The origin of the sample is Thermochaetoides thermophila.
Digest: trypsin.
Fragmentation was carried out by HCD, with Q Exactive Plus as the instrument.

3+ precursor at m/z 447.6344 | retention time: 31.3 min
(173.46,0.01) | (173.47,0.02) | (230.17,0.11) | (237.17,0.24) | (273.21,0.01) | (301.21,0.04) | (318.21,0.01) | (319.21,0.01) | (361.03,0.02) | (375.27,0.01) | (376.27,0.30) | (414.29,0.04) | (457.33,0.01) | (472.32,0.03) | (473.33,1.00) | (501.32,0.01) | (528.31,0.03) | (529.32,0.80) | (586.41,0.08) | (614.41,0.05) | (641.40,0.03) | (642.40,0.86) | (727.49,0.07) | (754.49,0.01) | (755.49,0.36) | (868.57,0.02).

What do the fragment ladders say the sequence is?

Precursor neutral mass is 1339.881 Da (m/z 447.6344, charge state 3+).

y series from the C-terminal end, starting value H2O + H+ (19.018):
y1 376.27: +357.25 = K(+229.16)
y2 473.33: +97.06 = P
y3 586.41: +113.08 = L/I
Step from the last y ion to MH+: 754.48 = a gap, left open

b ladder as read from the N-terminus, with a proton (1.007) as the base:
b1 301.21: +300.20 = A with the terminal +229.16
b2 414.29: +113.08 = L/I
b3 529.32: +115.03 = D
b4 642.40: +113.08 = L/I
b5 755.49: +113.09 = L/I
b6 868.57: +113.08 = L/I
MH+ - H2O - last b ion: 454.31 = a gap (could be K(+229.16) + P, in either order)

(+229.16)-ALDLILPK(+229.16) is the matched peptide, and its calculated mass is 1339.884 Da. The steps do not tell L from I, so the letters chosen there are not shown by the ladders.

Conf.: high, 99%
Marked peaks: intact tag at 230.17, y2^2+ at 237.17, a1 at 273.21, b1 at 301.21, y1 at 376.27, b2 at 414.29, y2 at 473.33, a3 at 501.32, b3 at 529.32, y3 at 586.41, a4 at 614.41, b4 at 642.40, a5 at 727.49, b5 at 755.49, b6 at 868.57